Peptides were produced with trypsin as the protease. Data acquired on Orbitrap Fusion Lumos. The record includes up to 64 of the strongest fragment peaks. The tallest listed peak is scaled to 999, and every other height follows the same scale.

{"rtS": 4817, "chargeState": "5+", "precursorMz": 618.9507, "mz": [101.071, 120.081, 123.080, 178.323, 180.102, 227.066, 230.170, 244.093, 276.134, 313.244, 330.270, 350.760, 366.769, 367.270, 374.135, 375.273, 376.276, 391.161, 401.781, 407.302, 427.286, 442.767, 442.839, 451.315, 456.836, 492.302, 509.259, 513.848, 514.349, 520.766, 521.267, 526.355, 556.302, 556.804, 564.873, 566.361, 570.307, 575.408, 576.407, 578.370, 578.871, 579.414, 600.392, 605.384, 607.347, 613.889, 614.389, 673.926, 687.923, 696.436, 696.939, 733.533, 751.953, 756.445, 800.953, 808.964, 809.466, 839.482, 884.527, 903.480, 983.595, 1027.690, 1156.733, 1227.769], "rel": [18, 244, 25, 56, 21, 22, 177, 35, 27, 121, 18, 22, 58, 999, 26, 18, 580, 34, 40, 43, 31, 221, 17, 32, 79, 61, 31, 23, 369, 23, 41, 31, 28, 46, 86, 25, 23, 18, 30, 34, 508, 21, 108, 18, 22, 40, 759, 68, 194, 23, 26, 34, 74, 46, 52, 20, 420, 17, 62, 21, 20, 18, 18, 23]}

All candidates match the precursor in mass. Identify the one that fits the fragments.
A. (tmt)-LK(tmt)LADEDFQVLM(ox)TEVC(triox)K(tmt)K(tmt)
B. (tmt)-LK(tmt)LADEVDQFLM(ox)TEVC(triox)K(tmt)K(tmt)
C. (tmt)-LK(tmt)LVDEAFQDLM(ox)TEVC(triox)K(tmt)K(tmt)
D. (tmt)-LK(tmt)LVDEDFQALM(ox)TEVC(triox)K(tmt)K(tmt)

Answer: C
Matching b and y ions: 11 for A, 13 for B, 20 for C and 16 for D.

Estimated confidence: 0.90
Fragment matches:
ion	m/z
imm Q	101.071
imm F	120.081
intact tag	230.170
int(QD)	244.093
int(FQ)	276.134
b2++	350.760
y2++	367.270
y1+	376.276
int(FQD)	391.161
b3++	407.302
y3++	442.767
b4++	456.836
y4++	492.302
int(C(triox)K(tmt))	509.259
b5++	514.349
b6++	578.871
b7-H2O++	605.384
y6++	607.347
b7++	614.389
b8++	687.923
y2+	733.533
b9++	751.953
b10-NH3++	800.953
b10++	809.466
y3+	884.527
y4+	983.595
b5+	1027.690
b6+	1156.733
b7+	1227.769